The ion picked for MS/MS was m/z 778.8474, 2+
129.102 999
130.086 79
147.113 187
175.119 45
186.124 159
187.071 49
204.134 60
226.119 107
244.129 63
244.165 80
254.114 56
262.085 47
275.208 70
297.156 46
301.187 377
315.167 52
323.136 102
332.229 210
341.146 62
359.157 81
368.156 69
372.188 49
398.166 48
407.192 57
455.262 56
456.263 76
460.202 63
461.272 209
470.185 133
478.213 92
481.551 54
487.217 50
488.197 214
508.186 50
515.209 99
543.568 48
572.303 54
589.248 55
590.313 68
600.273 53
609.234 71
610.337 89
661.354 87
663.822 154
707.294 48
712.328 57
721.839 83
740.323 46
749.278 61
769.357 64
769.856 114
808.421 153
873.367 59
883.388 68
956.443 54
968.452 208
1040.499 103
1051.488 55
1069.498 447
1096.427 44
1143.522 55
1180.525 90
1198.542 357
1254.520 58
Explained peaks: 129.102 y1-H2O; 1069.498 y9; 1198.542 y10; 488.197 b4; 332.229 y3; 461.272 y4; 968.452 y8; 147.113 y1; 186.124 internal-GK; 663.822 y11²⁺; 808.421 y7; 470.185 b4-H2O; 1180.525 y10-H2O; 661.354 y6; 359.157 b3; 130.086 y1-NH3; 275.208 y2; 590.313 y5; 460.202 a4; 244.129 internal-DK; 341.146 b3-H2O; 749.278 b6; 712.328 y12-H2O²⁺; 1051.488 y9-H2O; 589.248 b5; 572.303 y5-H2O; 315.167 internal-EGK; 508.186 internal-C(cam)FAE; 187.071 internal-EG; 262.085 internal-TC(cam); 297.156 internal-EGK-H2O; 1096.427 b9
Sequences that fit:
1) DDKETC(cam)FAEEGKK	near certain
PTMs: carbamidomethylation on C6; Calculated mass: 1555.6824 Da; Bonds covered: 11 of 12; Protein match: Albumin (ALB, P02768); Residues: 586-598; Taxon: Homo sapiens

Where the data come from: This one is from Homo sapiens. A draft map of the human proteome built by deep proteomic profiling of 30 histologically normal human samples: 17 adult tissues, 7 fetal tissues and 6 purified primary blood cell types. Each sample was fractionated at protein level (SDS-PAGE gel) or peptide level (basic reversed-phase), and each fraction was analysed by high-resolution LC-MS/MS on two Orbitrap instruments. Sample details: clinical group: histologically normal; time: fetal; material: gut; extract: basic reversed-phase peptide fractionation; method: basic reversed-phase fractionation, LTQ Orbitrap Elite; fraction: 02. The fragmentation method was HCD.